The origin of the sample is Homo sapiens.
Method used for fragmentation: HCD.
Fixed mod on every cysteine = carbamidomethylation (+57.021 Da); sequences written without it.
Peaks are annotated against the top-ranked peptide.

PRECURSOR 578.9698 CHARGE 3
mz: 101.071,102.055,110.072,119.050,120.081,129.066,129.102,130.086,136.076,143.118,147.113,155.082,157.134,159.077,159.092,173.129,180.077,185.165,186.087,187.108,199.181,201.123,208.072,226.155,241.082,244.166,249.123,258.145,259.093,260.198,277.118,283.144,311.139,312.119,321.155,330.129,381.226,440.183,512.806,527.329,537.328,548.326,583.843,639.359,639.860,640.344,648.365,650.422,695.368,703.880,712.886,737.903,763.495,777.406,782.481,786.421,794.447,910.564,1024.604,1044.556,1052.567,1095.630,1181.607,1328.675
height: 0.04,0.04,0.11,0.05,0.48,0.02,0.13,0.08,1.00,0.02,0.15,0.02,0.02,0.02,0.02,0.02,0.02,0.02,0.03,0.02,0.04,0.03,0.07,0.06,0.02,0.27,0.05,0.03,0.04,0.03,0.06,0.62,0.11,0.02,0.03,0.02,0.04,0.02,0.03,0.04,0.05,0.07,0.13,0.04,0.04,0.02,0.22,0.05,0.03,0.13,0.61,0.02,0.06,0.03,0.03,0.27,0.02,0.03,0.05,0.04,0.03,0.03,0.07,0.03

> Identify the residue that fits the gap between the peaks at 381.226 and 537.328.
The gap amounts to 156.102; the matching residue is arginine (R) at residue mass 156.101.

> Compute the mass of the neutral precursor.
1733.888 Da; that is (m/z − 1.00728) times 3.

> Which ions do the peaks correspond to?
y1 at 147.113, y2 at 244.166, y3 at 381.226, y4 at 537.328, y6 at 763.495, y7 at 910.564, y8 at 1024.604, y8^2 at 512.806, y9^2 at 548.326, y10^2 at 583.843, y11^2 at 648.365, y12^2 at 712.886, y13^2 at 786.421, b2 at 311.139, b3 at 440.183, y1-H2O at 129.102, y1-NH3 at 130.086, y2-H2O at 226.155, y11-H2O^2 at 639.359, y12-H2O^2 at 703.880, a2 at 283.144, internal-AN at 186.087, internal-EE-H2O at 241.082, internal-FE-CO at 249.123, internal-EE at 259.093, internal-FE at 277.118, internal-EEA-H2O at 312.119, internal-EEA at 330.129, imm E at 102.055, imm H at 110.072, imm F at 120.081, imm Y at 136.076, y11-H2O^2 isotope at 639.860

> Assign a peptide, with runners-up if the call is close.
YFEEAANFLLRHPK (0.99)

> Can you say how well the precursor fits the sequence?
Theoretical m/z 578.9703; mass error -0.8 ppm.